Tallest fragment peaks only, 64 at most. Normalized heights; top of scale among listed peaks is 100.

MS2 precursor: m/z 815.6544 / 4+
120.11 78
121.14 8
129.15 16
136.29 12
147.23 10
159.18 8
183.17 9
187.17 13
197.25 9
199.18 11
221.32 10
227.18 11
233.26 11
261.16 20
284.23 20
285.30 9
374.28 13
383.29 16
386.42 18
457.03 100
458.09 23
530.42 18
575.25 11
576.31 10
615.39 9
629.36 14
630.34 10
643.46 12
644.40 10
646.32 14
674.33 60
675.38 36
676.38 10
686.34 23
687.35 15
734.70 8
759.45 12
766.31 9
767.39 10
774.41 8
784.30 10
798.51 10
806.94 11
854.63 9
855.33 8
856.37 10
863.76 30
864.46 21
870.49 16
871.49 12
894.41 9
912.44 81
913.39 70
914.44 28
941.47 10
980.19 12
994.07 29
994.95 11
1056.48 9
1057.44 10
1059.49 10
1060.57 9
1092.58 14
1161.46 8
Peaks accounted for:
| m/z | ion |
|---|---|
| 120.11 | Imm-F |
| 129.15 | y1-H2O |
| 147.23 | y1 |
| 159.18 | b1 |
| 284.23 | y2 |
| 457.03 | y8^2 |
| 530.42 | y9^2 |
| 629.36 | y5 |
| 686.34 | y6 |
| 863.76 | b15^2 |
| 894.41 | y8-H2O |
| 912.44 | y8 |
| 994.07 | b17^2 |
| 1059.49 | y9 |
| 1060.57 | y9+i |
Ranked matches:
* (+43.01)-DRFNVPVADADLEKLPYITFPEGSEEHK [uncertain, 40%]
* (+43.01)-DRFNVPVADADIEKLPYITFPEGSEEHK [uncertain, 40%]
These differ only by I and L, which have the same mass.

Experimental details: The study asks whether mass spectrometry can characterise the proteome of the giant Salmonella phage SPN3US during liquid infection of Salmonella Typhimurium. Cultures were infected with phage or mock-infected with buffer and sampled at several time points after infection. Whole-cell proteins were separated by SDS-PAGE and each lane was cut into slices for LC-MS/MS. The sample: organism: Salmonella enterica serovar Typhimurium; material: cells; medium: M9CA medium with glucose. Enzyme used for proteolysis: trypsin. These spectra were measured on Orbitrap Fusion Lumos. Low-resolution MS/MS; allow 0.5 m/z on fragment masses.